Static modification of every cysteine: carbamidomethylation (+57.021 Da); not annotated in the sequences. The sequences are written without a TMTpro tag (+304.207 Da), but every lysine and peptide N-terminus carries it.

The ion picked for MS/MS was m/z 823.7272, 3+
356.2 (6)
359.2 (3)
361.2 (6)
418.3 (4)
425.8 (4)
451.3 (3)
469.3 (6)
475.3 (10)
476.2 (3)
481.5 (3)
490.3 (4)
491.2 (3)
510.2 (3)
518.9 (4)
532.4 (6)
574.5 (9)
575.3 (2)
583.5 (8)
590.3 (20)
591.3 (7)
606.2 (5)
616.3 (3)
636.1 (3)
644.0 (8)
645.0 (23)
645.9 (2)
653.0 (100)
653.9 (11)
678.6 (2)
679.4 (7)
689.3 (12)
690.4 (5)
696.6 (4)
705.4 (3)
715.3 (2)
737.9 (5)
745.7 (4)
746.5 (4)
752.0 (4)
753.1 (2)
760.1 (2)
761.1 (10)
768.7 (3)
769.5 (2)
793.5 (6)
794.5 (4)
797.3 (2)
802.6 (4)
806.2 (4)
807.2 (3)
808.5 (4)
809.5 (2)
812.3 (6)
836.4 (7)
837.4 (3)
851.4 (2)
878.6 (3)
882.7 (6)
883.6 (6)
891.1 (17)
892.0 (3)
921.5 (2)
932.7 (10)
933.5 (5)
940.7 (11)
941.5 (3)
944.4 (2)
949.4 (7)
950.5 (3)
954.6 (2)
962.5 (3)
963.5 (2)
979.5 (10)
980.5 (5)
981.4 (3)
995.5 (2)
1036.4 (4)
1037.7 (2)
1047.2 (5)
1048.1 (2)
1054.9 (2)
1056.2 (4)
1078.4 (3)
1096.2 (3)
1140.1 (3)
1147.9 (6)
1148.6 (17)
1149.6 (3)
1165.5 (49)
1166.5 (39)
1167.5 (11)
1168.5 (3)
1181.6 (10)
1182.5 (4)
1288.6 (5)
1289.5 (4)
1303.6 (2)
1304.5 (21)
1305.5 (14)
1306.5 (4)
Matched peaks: 361.2 (y2 +WR), 475.3 (y3 +N), 590.3 (y4 +D), 689.3 (y5 +V), 836.4 (y6 +M[Oxidation]), 949.4 (y7 +L), 1078.4 (y8 +E), 1304.5 (y10 +PE), 653.0 (y10²⁺), 418.3 (b1 +L), 532.4 (b2 +N), 679.4 (b3 +F), 793.5 (b4 +N), 979.5 (b6 +GE), 1165.5 (b8 +GE), 583.5 (b8²⁺), 761.1 (b11²⁺ +PEE), 891.1 (b13²⁺ +LM[Oxidation]), 940.7 (b14²⁺ +V), 962.5 (b6-NH3), 476.2 (y3 isotope), 591.3 (y4 isotope), 690.4 (y5 isotope), 837.4 (y6 isotope), 950.5 (y7 isotope), 963.5 (b6-NH3 isotope), 980.5 (b6 isotope), 1166.5 (b8 isotope), 1305.5 (y10 isotope)
Top candidate: LNFNGEGEPEELM[Oxidation]VDNWR - 0.99
Elemental formula: C101[13C]7H162N26[15N]2O36S
Calculated mass: 2468.1603 Da
Intensity explained: 56%
Protein: Carbonic anhydrase 2 (CA2, P00918)
Species: Homo sapiens
Precursor neutral mass: 2468.160 Da
Residues the ladder does not order: G5-E6, G7-E8, P9-E10, W17-R18

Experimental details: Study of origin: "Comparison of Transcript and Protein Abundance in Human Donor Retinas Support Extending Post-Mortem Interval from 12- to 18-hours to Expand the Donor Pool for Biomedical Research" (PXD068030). Material from Homo sapiens was analysed. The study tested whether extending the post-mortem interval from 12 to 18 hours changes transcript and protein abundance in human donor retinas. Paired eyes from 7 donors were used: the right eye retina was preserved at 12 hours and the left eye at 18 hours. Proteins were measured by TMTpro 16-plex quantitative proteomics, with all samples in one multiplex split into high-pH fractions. Recorded for this sample: material: retina (macular punch inferior to fovea); mixed in multiplex: post-mortem interval 12 h and 18 h, 7 donors; fraction: high pH fraction 21% acetonitrile. The proteins underwent trypsin digestion. Instrument: Orbitrap Eclipse; fragmentation: CID. Expect fragment mass errors of up to 0.5 m/z.